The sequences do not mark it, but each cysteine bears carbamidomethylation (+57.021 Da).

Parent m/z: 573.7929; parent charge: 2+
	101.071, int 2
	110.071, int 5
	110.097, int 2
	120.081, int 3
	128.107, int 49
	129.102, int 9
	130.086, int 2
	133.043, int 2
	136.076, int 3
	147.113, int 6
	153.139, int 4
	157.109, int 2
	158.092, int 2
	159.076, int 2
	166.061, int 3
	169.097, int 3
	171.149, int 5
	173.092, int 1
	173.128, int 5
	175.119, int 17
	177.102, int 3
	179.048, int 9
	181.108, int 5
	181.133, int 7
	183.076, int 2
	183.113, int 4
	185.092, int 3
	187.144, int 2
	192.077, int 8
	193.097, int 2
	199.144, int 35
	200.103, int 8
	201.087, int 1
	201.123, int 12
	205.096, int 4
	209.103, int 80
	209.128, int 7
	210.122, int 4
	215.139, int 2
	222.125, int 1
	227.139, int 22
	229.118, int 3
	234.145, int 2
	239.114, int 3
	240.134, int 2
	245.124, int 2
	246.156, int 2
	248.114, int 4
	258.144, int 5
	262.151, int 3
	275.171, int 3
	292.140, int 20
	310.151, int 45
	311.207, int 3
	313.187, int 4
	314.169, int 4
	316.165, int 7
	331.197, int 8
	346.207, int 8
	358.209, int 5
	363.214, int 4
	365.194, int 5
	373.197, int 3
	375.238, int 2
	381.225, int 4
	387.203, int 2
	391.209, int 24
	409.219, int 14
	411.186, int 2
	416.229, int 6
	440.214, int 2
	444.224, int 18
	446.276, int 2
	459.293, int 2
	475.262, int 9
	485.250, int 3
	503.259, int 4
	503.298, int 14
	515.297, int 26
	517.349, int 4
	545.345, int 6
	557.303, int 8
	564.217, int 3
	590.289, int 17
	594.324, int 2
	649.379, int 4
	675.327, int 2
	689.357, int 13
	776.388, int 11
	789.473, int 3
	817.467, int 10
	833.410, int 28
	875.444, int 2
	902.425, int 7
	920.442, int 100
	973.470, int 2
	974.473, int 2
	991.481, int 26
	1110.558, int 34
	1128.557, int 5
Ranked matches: {"(+42.01)-LASGSVDQTAR": "medium"}
Fragment matches: 101.071 imm(Q), 128.107 a1, 157.109 y1-H2O, 158.092 y1-NH3, 175.119 y1, 199.144 a2, 209.128 b2-H2O, 227.139 b2, 246.156 y2, 314.169 b3, 440.214 b5-H2O, 475.262 y4, 590.289 y5, 689.357 y6, 776.388 y7, 833.410 y8, 902.425 y9-H2O, 920.442 y9, 973.470 y10-H2O, 974.473 y10-H2O isotope, 991.481 y10

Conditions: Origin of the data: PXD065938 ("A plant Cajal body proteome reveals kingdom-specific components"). Biological source: Nicotiana benthamiana. Experimental condition: material: leaf nuclear fractions and isolated Cajal bodies; extract: fluorescence-activated sorted nuclei and particles, crosslink reversed; method: label-free, Orbitrap Exploris 480, top20 HCD; pooled peak list. Enzymatic digestion was performed using trypsin. Charge deconvolution was applied to those fragments whose charge was readable.